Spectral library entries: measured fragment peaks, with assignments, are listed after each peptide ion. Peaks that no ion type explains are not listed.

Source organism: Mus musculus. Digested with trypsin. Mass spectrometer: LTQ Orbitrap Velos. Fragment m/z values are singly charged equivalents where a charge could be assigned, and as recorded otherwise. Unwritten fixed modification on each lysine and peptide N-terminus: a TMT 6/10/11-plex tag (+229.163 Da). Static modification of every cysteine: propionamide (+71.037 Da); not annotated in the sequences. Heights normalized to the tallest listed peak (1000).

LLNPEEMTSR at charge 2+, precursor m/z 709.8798
230.171   1000 = cleaved tag; 570.384   418 = b3; 1418.751   369 = precursor; 343.256   341 = b1
849.381   253 = y7; 315.260   230 = a1; 1076.505   222 = y9; 175.119   217 = y1
925.525   168 = b6; 456.340   139 = b2; 963.421   137 = y8; 356.146   126 = internal PEE
494.241   99 = y4; 623.286   82 = y5; 796.476   80 = b5; 245.125   67 = y2-NH3
158.093   63 = y1-NH3; 102.055   59 = imm(E); 946.389   52 = y8-NH3; 262.149   47 = y2
104.053   42 = imm(M); 542.389   36 = a3; 363.199   35 = y3; 700.876   28 = precursor-H2O^2
P(correct): 0.99

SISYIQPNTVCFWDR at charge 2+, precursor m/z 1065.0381
175.119   1000 = y1; 317.203   994 = b1; 230.171   822 = cleaved tag; 680.382   794 = b4
517.319   782 = b3; 921.528   769 = b6; 793.466   624 = b5; 1208.559   498 = y9
652.385   390 = a4; 430.288   334 = b2; 402.291   313 = a2; 1336.614   307 = y10
289.208   289 = a1; 313.152   253 = internal PNT; 662.373   253 = b4-H2O; 1449.696   209 = y11
797.341   152 = y5; 295.141   113 = internal PNT-H2O; 499.307   112 = b3-H2O; 212.104   111 = internal PN
476.225   110 = y3; 1699.780   109 = y13; 489.322   87 = a3; 136.075   82 = imm(Y)
290.149   80 = y2; 322.122   79 = internal CF; 893.525   78 = a6; 294.128   78 = internal CF-CO
159.091   72 = imm(W); 459.202   72 = y3-NH3; 112.086   69 = imm(R-NH3); 412.223   69 = internal PNTV
1812.894   66 = y14; 251.104   50 = internal SY; 273.120   47 = y2-NH3
P(correct): 0.99